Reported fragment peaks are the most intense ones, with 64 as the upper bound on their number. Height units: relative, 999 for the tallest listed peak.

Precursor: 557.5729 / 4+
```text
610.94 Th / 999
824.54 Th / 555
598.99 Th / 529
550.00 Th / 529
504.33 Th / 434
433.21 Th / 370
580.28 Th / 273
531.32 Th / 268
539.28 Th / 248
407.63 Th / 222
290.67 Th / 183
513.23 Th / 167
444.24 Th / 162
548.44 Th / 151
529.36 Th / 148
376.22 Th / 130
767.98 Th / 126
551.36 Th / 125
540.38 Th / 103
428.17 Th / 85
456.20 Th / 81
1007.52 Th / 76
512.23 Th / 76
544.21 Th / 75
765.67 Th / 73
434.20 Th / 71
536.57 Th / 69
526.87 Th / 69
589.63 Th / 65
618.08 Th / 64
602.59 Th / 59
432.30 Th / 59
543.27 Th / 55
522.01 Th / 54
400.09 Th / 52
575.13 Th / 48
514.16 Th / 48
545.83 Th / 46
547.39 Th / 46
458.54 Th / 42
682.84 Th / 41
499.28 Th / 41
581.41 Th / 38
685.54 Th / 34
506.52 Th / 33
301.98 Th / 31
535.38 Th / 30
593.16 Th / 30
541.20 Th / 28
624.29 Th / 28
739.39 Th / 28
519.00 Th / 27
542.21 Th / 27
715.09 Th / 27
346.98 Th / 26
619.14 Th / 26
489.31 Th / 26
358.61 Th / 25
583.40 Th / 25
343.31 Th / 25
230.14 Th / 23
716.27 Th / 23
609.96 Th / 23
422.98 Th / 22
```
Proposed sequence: [+229.1629]-C[+57.0215]VLNFK[+229.1629]PC[+57.0215]GLFGK[+229.1629]
Match probability: 0.99
Close rivals: none
Formula: C94[13C]12H170N21[15N]3O23S2 | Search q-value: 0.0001 | Species: Mus musculus | Stretches of unproven order: C1-V2, L3-F5
Peak identities: 290.67 [y3(2+)], 376.22 [y1], 433.21 [y2], 434.20 [y2 M+1], 456.20 [y6(2+)], 489.31 [b2], 504.33 [y7(2+)], 580.28 [y3], 581.41 [y3 M+1], 610.94 [b6(2+)], 682.84 [y8(2+)], 739.39 [b8(2+)], 767.98 [b9(2+)], 824.54 [b10(2+)], 1007.52 [y7]

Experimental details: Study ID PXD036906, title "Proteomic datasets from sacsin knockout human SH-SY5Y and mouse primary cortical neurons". The material is from Mus musculus. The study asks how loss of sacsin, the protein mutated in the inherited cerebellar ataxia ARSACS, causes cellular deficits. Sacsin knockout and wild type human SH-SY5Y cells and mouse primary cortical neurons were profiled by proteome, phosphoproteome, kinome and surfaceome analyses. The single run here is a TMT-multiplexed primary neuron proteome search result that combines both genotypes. The peptides result from digestion with trypsin. The technique used to fragment the peptides was CID. Low-resolution MS/MS; allow 0.5 m/z on fragment masses.